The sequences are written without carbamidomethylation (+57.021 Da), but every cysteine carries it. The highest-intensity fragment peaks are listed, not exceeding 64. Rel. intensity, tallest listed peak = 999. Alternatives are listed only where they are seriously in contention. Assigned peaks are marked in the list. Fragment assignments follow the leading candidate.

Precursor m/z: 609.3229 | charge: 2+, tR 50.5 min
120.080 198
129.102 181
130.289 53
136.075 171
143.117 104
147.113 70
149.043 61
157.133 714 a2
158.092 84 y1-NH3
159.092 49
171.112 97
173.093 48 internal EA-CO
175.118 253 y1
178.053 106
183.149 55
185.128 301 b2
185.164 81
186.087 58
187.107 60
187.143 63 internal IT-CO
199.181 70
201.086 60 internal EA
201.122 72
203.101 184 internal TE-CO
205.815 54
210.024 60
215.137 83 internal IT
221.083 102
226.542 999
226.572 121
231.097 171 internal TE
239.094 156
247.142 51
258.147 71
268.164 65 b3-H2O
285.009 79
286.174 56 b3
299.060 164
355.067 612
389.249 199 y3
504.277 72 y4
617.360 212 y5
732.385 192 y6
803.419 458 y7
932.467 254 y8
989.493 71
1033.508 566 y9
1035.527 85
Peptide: AITEADLDTIR
Confidence in the match: 0.99
Mods: none; Molecular formula: C51H88N14O20; Precursor mass error: +1.1 ppm; Share of listed intensity explained: 50%; Bonds covered: 8 of 10; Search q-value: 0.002

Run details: Sample details: material: tomb wall material. Proteins were proteolysed with trypsin. Which instrument and fragmentation? Orbitrap Exploris 480 and HCD.